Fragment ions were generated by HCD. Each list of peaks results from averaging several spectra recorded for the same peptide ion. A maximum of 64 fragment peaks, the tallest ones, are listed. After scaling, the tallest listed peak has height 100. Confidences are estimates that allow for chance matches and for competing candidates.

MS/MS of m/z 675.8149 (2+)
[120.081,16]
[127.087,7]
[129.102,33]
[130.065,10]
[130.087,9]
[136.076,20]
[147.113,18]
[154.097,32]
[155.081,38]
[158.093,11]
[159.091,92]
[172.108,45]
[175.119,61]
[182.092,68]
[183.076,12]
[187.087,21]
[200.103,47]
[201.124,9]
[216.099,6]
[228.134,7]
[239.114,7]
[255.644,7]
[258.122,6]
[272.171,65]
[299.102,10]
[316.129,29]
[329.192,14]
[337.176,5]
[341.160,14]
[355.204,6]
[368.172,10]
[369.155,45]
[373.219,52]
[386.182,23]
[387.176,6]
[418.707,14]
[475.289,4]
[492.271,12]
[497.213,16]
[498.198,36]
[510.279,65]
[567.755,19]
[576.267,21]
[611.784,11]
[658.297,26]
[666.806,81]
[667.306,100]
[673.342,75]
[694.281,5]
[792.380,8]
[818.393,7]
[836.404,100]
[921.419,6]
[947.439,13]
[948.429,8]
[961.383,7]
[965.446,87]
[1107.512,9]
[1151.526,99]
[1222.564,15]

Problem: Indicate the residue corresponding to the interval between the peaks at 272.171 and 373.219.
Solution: Observed difference: 101.048. Matching residue: threonine (T). Residue mass: 101.048.

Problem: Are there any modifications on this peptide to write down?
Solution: No, none to report.

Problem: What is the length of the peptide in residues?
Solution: 10 residues.

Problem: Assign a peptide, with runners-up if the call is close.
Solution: QAWEYYHTPR
P(correct): 0.99

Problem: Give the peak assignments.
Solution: 175.119 [y1], 272.171 [y2], 373.219 [y3], 510.279 [y4], 673.342 [y5], 337.176 [y5^2], 836.404 [y6], 418.707 [y6^2], 965.446 [y7], 1151.526 [y8], 576.267 [y8^2], 1222.564 [y9], 611.784 [y9^2], 200.103 [b2], 386.182 [b3], 158.093 [y1-NH3], 355.204 [y3-H2O], 492.271 [y4-H2O], 818.393 [y6-H2O], 947.439 [y7-H2O], 948.429 [y7-NH3], 567.755 [y8-NH3^2], 182.092 [b2-H2O], 183.076 [b2-NH3], 368.172 [b3-H2O], 369.155 [b3-NH3], 497.213 [b4-H2O], 498.198 [b4-NH3], 961.383 [b7-NH3], 172.108 [a2], 666.806 [p-H2O^2], 667.306 [p-NH3^2], 239.114 [internal-HT], 258.122 [internal-AW], 316.129 [internal-WE], 136.076 [Imm-Y], 159.091 [Imm-W]

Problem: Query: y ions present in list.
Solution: y1, y2, y3, y4, y5, y6, y7, y8 and y9.